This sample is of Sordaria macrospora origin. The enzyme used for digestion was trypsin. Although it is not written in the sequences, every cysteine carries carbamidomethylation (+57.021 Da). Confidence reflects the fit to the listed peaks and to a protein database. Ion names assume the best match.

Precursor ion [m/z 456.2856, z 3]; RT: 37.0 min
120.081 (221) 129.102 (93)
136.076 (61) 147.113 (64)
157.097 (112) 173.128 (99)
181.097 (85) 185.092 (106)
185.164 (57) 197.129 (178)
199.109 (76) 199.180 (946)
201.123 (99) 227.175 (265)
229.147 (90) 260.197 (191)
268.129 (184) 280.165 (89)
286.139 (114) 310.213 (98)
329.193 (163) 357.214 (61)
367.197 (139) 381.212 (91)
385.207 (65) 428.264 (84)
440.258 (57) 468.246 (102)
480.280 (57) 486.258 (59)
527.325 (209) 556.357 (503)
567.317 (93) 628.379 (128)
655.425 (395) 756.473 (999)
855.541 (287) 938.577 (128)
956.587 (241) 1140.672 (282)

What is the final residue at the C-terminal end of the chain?
Lysine [K].

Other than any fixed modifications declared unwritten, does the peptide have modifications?
Negative.

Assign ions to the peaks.
147.113  y1
229.147  y4^2
556.357  y5
655.425  y6
756.473  y7
855.541  y8
956.587  y9
527.325  y10^2
1140.672  y11
227.175  b2
129.102  y1-H2O
440.258  y4-NH3
938.577  y9-H2O
199.180  a2
157.097  int(SP-CO)
173.128  int(IS-CO)
181.097  int(PT-H2O)
185.092  int(SP)
197.129  int(VP)
199.109  int(PT)
201.123  int(IS)
268.129  int(SPT-H2O)
286.139  int(SPT)
385.207  int(SPTV)

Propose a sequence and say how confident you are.
LISPTVTVVPGRK
Reliability: 99%
Other possibilities: nothing close

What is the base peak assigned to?
m/z 756.473 is y7: the last 7 residues (TVVPGRK), charge 1+.

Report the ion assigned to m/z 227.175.
That peak, m/z 227.175, is b2: the first 2 residues (LI), charge 1+.

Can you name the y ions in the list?
y1, y4, y5, y6, y7, y8, y9, y10 and y11.